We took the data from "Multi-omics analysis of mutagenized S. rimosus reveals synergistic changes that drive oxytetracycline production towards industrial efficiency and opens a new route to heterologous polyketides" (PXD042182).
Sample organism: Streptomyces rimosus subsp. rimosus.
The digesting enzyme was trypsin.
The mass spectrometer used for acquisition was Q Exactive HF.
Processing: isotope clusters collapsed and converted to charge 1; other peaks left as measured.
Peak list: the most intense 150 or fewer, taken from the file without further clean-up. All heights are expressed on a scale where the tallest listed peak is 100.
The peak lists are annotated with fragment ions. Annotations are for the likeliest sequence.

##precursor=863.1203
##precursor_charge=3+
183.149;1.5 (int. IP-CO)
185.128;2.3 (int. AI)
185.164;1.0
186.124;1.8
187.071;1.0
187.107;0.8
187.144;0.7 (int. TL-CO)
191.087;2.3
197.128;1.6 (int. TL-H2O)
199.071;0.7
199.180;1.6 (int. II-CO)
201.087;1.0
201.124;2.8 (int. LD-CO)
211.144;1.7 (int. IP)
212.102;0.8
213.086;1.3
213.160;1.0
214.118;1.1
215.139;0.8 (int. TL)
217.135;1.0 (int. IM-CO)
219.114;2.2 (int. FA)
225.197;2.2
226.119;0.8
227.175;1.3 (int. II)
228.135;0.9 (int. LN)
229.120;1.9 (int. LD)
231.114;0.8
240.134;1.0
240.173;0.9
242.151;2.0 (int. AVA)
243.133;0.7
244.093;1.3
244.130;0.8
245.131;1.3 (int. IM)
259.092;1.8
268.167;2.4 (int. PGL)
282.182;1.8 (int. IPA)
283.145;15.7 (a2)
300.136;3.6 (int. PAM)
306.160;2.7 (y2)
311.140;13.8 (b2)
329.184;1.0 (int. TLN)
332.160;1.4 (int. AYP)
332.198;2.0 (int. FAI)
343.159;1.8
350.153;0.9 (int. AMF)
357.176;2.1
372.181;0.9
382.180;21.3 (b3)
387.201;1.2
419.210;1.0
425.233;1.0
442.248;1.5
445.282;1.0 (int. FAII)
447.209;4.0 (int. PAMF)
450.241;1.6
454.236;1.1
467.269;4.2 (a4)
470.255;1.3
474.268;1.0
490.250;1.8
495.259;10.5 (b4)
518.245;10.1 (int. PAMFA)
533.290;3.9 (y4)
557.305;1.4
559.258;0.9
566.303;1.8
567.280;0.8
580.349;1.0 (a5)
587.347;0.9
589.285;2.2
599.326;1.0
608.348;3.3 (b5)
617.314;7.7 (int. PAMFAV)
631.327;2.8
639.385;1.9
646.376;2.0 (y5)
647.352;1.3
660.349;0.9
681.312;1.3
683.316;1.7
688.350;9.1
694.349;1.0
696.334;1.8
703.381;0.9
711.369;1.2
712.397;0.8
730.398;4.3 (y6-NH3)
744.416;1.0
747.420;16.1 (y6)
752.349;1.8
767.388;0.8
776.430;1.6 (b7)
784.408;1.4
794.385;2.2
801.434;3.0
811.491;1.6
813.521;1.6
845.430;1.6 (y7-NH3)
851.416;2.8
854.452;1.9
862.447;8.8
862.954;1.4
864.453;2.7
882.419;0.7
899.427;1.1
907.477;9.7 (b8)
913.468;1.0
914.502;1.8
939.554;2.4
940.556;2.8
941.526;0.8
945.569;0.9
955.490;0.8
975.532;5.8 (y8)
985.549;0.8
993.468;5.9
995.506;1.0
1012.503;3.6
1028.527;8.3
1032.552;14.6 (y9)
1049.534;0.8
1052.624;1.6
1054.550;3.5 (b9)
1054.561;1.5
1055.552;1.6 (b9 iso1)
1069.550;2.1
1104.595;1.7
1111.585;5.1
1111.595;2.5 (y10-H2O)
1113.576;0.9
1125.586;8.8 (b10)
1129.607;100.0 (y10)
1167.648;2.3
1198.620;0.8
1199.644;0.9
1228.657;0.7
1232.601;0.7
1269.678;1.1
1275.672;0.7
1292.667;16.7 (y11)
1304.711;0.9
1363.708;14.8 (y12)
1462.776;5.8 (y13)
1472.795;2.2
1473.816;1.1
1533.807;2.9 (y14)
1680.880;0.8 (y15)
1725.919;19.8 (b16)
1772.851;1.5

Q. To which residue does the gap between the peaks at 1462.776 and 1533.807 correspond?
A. Gap: 71.031 | Match: alanine (A) | Residue mass: 71.037

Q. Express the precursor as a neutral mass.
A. Subtract 1.00728 from the m/z and multiply the result by 3: 2586.339 Da.

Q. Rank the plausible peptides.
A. YFAIIPAMFAVAYPGLDTLNIMR
Conf.: secure

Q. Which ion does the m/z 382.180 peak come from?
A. m/z 382.180 is labelled b3, which refers to the first 3 residues (YFA), charge 1+.

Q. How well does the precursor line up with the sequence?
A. We calculate m/z 863.1199, so the error is +0.5 ppm.

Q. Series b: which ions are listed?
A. b2, b3, b4, b5, b7, b8, b9, b10 and b16.